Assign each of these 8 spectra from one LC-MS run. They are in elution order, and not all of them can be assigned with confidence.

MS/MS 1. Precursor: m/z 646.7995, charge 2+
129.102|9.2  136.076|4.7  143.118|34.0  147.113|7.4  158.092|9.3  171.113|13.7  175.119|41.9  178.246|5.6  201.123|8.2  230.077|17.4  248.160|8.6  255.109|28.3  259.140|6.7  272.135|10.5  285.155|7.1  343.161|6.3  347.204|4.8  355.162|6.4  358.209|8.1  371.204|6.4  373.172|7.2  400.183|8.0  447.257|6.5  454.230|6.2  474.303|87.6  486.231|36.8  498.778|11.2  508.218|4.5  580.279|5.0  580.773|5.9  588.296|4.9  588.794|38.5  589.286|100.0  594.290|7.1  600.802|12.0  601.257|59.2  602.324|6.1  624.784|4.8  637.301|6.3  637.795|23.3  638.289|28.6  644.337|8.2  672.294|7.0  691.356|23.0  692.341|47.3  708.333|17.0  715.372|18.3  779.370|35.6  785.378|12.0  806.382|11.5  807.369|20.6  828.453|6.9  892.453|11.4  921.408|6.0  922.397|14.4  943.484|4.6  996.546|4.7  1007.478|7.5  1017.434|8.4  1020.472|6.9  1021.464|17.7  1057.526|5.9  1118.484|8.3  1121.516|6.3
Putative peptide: no confident match

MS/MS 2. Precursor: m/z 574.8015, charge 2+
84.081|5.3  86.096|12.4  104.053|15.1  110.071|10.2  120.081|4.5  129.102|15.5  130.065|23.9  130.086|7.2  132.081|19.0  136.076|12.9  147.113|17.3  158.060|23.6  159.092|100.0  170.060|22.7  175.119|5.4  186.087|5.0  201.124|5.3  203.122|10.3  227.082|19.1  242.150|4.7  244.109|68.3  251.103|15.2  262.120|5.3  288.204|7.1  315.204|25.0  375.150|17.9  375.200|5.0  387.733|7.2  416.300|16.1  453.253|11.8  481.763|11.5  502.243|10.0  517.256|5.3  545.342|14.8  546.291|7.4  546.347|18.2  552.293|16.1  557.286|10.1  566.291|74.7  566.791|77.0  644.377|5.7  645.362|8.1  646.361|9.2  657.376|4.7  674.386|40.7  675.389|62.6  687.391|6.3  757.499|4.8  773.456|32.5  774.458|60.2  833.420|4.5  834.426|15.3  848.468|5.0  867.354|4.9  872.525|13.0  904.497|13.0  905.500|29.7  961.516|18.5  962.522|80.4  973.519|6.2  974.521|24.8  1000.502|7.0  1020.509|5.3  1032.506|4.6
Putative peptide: WGMVEELRK at M+1 0.99
Elemental formula: C51H82N14O14S
Explained peaks: 159.092: Imm-W, 962.522: y8 M+1, 244.109: b2, 675.389: y5 M+1, 774.458: y6 M+1, 674.386: y5, 773.456: y6, 905.500: y7 M+1, 961.516: y8, 546.347: y4 M+1, 375.150: b3, 147.113: y1, 416.300: y3, 129.102: y1-H2O, 104.053: Imm-M, 545.342: y4, 904.497: y7, 86.096: Imm-L/I, 130.086: y1-NH3, 84.081: Imm-K-NH3

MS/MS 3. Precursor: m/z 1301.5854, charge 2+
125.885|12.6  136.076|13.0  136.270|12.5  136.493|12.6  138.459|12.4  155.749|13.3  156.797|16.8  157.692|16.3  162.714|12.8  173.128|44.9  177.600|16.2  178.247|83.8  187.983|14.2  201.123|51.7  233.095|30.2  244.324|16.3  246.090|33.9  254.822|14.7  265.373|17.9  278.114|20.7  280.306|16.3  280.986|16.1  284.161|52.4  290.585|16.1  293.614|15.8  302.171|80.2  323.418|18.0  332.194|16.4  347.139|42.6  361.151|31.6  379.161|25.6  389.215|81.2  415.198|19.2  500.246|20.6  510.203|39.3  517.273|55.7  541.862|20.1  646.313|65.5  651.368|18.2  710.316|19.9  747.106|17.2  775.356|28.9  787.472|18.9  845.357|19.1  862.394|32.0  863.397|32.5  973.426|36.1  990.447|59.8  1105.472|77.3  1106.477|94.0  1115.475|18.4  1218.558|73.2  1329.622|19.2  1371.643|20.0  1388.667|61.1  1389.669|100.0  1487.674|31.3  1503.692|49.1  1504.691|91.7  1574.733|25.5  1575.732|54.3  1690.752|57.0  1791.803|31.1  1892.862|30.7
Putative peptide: TVTMNYTTDAN[+0.9840]GIIDQSEEQGNAK at M+1 0.90
Elemental formula: C106H169N29O45S
Explained peaks: 1389.669: y13 M+1, 1106.477: y10 M+1, 1504.691: y14 M+1, 389.215: y4, 302.171: b3, 1105.472: y10, 1218.558: y11, 646.313: y6, 1388.667: y13, 990.447: y9, 517.273: y5, 1575.732: y15 M+1, 284.161: b3-H2O, 201.123: b2, 1503.692: y14, 173.128: a2, 347.139: TMN internal, 510.203: TMNY internal, 973.426: y9-NH3, 246.090: MN internal, 863.397: y8 M+1, 862.394: y8, 361.151: NYT-H2O internal, 233.095: TM internal, 775.356: y7, 379.161: NYT internal, 1574.733: y15, 278.114: NY internal, 500.246: y5-NH3, 1371.643: y13-NH3, 710.316: b6, 415.198: b4-H2O, 845.357: y8-NH3, 332.194: y3, 136.076: Imm-Y

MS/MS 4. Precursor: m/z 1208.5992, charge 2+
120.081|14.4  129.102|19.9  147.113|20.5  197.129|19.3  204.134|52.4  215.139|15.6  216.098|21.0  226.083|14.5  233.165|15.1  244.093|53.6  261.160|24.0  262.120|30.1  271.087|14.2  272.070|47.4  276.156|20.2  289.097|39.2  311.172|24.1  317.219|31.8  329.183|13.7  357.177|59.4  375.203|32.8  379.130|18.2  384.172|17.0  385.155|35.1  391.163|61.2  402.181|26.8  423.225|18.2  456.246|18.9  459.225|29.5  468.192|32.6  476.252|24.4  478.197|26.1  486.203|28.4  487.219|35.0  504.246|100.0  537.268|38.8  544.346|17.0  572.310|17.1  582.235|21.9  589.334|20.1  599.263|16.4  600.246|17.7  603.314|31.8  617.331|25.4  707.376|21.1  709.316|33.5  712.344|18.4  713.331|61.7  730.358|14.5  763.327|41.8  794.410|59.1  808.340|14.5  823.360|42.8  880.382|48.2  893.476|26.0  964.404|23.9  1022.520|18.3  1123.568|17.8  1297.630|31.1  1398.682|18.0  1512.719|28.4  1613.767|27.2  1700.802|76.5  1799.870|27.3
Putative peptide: IFNELVSTNTSSTEVSM[+31.9898]QVIGK 0.90
Elemental formula: C102H170N26O39S; Error: -0.0 ppm
Explained peaks: 504.246: b4, 1700.802: y16, 391.163: FNE internal, 357.177: NEL internal, 794.410: y7, 204.134: y2, 487.219: b4-NH3, 375.203: b3, 317.219: y3, 1297.630: y12, 1512.719: y14, 1799.870: y17, 1613.767: y15, 478.197: VSM[+31.9898]Q internal, 893.476: y8, 617.331: b5, 476.252: a4, 261.160: b2, 707.376: y6, 147.113: y1, 589.334: a5, 129.102: y1-H2O, 456.246: NELV internal, 1022.520: y9, 379.130: SM[+31.9898]Q internal, 1398.682: y13, 1123.568: y10, 544.346: y5, 233.165: a2, 120.081: Imm-F

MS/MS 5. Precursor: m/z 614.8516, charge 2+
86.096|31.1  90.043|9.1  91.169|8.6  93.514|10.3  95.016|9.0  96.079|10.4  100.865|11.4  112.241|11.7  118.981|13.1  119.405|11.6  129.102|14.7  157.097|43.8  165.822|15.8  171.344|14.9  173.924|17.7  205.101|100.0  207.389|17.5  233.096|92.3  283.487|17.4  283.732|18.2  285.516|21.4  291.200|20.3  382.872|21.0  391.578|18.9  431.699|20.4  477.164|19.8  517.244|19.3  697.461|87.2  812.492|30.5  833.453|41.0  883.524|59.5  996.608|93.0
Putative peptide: TMLADPLGVLAK 0.90
Elemental formula: C55H97N13O16S; Error: -0.9 ppm; Species: Prevotella intermedia
Explained peaks: 205.101: a2, 996.608: y10, 233.096: b2, 697.461: y7, 883.524: y9, 157.097: GV internal, 86.096: Imm-L/I, 812.492: y8, 129.102: y1-H2O

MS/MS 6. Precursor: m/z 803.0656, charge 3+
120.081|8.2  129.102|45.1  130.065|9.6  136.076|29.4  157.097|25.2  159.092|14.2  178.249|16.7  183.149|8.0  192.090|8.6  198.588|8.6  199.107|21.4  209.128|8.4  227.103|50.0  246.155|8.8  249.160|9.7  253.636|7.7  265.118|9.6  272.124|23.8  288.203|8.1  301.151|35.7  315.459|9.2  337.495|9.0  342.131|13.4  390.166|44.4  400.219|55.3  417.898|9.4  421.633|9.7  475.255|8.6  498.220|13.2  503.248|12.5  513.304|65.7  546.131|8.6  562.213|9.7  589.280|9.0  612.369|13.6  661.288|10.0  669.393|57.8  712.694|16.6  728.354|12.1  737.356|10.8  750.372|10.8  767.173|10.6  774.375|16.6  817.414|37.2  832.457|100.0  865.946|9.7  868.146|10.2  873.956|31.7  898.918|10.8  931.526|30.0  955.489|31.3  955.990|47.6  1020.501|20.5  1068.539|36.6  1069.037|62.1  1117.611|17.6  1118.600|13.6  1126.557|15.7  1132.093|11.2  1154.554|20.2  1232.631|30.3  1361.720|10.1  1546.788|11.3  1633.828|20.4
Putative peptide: VGDPEYISGEKDWVYGVLVN[-17.0265]GK 0.75; else another sequence or form 0.25
Explained peaks: 832.457: y8, 513.304: y5, 1069.037: y19(2+) M+1, 669.393: y7, 400.219: y4, 227.103: PE internal, 955.990: y17(2+) M+1, 129.102: a2, 390.166: PEY internal, 817.414: y15(2+), 1068.539: y19(2+), 301.151: y3, 873.956: y16(2+), 955.489: y17(2+), 1232.631: y11, 931.526: y9, 136.076: Imm-Y, 157.097: b2, 272.124: b3, 199.107: PE-CO internal, 1633.828: y15, 1154.554: y21(2+), 1117.611: y10, 712.694: y19(3+), 159.092: Imm-W, 612.369: y6, 342.131: DPE internal, 498.220: b5, 503.248: PEYI internal, 1546.788: y14, 661.288: b6

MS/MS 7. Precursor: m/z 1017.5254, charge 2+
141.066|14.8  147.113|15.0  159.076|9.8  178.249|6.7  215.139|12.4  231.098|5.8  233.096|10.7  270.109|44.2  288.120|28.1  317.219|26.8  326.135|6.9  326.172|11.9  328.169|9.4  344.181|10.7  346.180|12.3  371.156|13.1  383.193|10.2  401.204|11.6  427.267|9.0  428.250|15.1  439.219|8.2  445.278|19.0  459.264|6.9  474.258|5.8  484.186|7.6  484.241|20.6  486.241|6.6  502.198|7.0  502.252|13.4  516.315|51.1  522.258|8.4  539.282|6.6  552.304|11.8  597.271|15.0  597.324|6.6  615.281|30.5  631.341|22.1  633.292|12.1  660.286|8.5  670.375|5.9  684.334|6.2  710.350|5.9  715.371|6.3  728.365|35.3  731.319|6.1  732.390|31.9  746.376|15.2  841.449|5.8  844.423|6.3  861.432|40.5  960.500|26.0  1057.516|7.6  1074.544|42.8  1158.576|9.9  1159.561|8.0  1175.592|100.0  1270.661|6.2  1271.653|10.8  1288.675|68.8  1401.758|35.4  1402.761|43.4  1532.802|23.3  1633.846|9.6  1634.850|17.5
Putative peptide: not identified

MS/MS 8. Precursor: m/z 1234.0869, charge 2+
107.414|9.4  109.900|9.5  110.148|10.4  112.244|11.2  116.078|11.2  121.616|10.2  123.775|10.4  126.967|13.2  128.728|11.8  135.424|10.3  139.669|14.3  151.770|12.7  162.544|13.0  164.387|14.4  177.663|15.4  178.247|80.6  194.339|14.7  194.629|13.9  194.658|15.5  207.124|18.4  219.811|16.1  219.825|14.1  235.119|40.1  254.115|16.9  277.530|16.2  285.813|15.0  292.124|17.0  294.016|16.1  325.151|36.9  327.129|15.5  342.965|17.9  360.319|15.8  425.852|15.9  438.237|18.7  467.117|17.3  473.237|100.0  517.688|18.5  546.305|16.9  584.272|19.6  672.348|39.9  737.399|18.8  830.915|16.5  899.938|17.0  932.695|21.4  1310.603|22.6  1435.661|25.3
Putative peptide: VN[-17.0265]GALPHIDAWYDAFNVQPNDK 0.40; else another sequence or form 0.60
Explained peaks: 473.237: y4, 672.348: b7, 325.151: b4, 1435.661: b13, 1310.603: y11, 584.272: y5-NH3, 438.237: b5, 254.115: b3, 327.129: PND internal

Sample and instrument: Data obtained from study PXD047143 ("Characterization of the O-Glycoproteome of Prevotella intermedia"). Sample organism: Prevotella intermedia ATCC 25611 = DSM 20706. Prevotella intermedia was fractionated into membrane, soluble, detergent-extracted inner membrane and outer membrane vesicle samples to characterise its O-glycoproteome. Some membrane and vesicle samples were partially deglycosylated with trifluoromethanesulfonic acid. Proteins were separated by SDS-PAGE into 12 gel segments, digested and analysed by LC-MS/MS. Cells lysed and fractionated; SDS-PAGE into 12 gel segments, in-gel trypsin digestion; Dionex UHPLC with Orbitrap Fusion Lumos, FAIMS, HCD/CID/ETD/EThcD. Conditions of this sample: strain: ATCC 25611. Proteins were digested with trypsin. These spectra were measured on Orbitrap Fusion Lumos.